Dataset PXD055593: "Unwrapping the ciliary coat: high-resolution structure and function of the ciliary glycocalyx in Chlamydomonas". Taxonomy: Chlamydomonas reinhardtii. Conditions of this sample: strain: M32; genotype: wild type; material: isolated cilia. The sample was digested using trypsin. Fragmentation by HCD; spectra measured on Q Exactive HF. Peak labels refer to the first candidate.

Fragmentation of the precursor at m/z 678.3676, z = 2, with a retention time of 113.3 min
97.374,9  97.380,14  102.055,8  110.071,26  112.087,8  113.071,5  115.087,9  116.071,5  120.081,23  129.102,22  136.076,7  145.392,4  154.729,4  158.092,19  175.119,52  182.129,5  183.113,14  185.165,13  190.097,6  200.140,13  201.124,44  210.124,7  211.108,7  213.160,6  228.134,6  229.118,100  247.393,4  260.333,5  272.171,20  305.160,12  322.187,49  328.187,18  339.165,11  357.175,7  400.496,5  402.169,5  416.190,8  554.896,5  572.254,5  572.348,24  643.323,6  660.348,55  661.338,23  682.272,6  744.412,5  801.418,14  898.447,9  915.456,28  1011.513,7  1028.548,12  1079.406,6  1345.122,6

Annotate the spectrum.
175.119 is y1, 272.171 is y2, 572.348 is y5, 801.418 is y8, 915.456 is y9, 1028.548 is y10, 229.118 is b2, 328.187 is b3, 158.092 is y1-NH3, 1011.513 is y10-NH3, 211.108 is b2-H2O, 201.124 is a2, 185.165 is internal-VL-CO, 200.140 is internal-LN-CO, 213.160 is internal-VL, 228.134 is internal-LN, 102.055 is Imm-E, 112.087 is Imm-R-NH3

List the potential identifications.
VEVLNGGDATKPR [firm]

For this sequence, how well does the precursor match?
theoretical_mz=678.3675; error=+0.1 ppm.

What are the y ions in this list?
y1, y2, y5, y8, y9 and y10.

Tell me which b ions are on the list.
b2 and b3.